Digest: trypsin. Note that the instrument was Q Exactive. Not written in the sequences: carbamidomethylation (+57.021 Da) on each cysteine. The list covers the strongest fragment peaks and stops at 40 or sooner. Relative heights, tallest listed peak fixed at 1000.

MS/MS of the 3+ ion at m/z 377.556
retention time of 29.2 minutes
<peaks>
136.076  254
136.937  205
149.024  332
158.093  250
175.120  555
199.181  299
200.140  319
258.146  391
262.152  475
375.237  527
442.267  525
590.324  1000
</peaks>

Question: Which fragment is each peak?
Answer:
- y1-NH3, 158.09
- y1, 175.12
- b2, 258.15
- y2, 262.15
- y3, 375.24
- b4, 442.27
- y5, 590.32

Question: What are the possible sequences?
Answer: KEALVSQLSR
Confidence in the match: very strong

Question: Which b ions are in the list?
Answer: b2 and b4.

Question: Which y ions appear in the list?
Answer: y1, y2, y3 and y5.

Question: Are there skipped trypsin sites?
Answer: 1, on the C-terminal side of K1.